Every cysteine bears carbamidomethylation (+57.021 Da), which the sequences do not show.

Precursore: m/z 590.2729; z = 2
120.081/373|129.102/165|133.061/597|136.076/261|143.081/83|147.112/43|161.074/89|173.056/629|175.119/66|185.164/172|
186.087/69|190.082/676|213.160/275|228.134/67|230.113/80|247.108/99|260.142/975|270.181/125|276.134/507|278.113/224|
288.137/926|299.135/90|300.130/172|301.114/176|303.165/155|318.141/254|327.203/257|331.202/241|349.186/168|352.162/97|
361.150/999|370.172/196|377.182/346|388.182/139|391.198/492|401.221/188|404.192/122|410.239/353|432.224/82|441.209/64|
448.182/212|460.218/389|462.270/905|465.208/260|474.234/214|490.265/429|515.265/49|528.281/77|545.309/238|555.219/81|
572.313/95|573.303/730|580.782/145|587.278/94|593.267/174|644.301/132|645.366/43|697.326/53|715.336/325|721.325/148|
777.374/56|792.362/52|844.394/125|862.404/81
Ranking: {"AASSAAQGAFQGN": "99%"}
Mods: none; Molecular formula: C48H74N16O19; Monoisotopic mass: 1178.5316 Da; Precursor error: -0.3 ppm; Protein: Secretory carrier-associated membrane protein 2 (SCAMP2, O15127); Residues: 317-329; Taxon: Homo sapiens; Precursor neutral mass: 1178.531 Da
Labelled peaks: 133.061 -> y1+, 190.082 -> y2+, 318.141 -> y3+, 465.208 -> y4+, 593.267 -> y6+, 721.325 -> y7+, 792.362 -> y8+, 143.081 -> b2+, 230.113 -> b3+, 388.182 -> b5+, 587.278 -> b7+, 644.301 -> b8+, 715.336 -> b9+, 862.404 -> b10+, 173.056 -> y2-NH3+, 300.130 -> y3-H2O+, 301.114 -> y3-NH3+, 448.182 -> y4-NH3+, 299.135 -> b4-H2O+, 370.172 -> b5-H2O+, 441.209 -> b6-H2O+, 697.326 -> b9-H2O+, 844.394 -> b10-H2O+, 276.134 -> internal-GAF, 404.192 -> internal-QGAF, 120.081 -> immonium F

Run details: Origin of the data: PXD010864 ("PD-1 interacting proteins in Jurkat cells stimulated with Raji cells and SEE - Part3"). Species of origin: Homo sapiens. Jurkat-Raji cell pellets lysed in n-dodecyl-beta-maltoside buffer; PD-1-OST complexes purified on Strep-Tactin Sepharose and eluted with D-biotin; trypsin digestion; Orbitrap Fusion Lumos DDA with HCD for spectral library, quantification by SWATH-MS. The sample: strain: Jurkat T cells with Raji B cells; material: cell lysate; extract: Strep-Tactin affinity purification of PD-1 complexes. The sample was digested using trypsin. Acquired on Orbitrap Fusion Lumos. Multiply charged fragments may be listed at their singly charged m/z, since the data were charge-deconvoluted.